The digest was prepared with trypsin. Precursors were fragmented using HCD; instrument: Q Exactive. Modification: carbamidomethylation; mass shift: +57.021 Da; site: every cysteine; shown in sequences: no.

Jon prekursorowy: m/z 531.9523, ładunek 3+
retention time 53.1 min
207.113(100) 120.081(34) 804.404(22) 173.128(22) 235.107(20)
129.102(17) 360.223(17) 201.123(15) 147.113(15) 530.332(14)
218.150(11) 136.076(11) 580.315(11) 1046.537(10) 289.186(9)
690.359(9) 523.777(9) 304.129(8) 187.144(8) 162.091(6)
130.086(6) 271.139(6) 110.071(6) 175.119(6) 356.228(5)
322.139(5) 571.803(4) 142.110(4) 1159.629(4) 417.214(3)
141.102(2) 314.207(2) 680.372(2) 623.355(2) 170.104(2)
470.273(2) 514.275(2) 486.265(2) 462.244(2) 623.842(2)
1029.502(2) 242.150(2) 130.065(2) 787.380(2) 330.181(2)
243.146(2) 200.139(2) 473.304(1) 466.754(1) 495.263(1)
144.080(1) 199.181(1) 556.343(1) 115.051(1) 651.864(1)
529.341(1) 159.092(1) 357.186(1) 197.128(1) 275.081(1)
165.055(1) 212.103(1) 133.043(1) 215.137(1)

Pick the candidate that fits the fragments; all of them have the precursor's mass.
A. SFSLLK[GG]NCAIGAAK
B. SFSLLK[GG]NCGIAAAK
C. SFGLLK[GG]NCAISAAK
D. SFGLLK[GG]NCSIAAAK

Choice B, SFSLLK[GG]NCGIAAAK.

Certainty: firm
Fragment ions: 120.08 immonium F, 129.10 y1-H2O, 130.09 y1-NH3, 133.04 immonium C(cam), 147.11 y1, 200.14 y2-H2O, 201.12 y2-NH3, 207.11 a2, 218.15 y2, 235.11 b2, 242.15 int GIA, 275.08 int NC, 289.19 y3, 304.13 b3-H2O, 314.21 int SLL, 322.14 b3, 356.23 int LK[GG], 357.19 int K[GG]N, 360.22 y4, 417.21 b4-H2O, 470.27 int LK[GG]N, 473.30 y5, 523.78 y9^2+, 530.33 y6, 556.34 int SLLK[GG], 571.80 y10-NH3^2+, 580.32 y10^2+, 680.37 y12^2+, 690.36 y7, 787.38 y8-NH3, 804.40 y8, 1029.50 y9-NH3, 1046.54 y9, 1159.63 y10